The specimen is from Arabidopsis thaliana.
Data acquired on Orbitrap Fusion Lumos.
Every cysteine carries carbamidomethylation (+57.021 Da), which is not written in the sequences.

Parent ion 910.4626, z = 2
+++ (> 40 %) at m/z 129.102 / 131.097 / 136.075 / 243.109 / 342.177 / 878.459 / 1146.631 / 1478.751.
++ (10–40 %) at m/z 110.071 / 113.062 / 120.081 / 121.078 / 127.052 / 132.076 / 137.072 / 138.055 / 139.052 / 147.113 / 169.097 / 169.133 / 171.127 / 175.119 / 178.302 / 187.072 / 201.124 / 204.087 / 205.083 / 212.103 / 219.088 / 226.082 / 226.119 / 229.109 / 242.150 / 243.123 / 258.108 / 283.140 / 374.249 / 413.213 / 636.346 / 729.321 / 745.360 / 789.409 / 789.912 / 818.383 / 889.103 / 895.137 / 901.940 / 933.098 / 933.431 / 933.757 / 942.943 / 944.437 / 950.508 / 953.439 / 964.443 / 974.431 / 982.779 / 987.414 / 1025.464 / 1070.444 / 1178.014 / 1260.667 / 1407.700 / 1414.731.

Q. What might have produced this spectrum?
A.
1. NQVAM[Oxidation]NPVNTVFDAKR: 99%

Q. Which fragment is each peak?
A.
- 243.109: b(2)
- 1146.631: y(10)
- 342.177: b(3)
- 1478.751: y(13)
- 878.459: precursor-CH4SO²⁺
- 175.119: y(1)
- 901.940: precursor-NH3²⁺
- 1260.667: y(11)
- 413.213: b(4)
- 1414.731: y(13)-CH4SO
- 950.508: y(8)
- 789.912: y(14)²⁺ iso1
- 374.249: y(3)
- 120.081: Imm-F
- 226.082: b(2)-NH3
- 636.346: y(5)
- 1407.700: y(12)
- 789.409: y(14)²⁺

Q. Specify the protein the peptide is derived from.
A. Heat shock 70 kDa protein 18 (HSP70-18, Q9C7X7), residues 60 to 75; number of other genes with the same peptide: 2.

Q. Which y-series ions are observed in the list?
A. y1, y3, y5, y8, y10, y11, y12, y13 and y14.

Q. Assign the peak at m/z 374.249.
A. Peak m/z 374.249 -> y(3): the last 3 residues (AKR), charge 1+.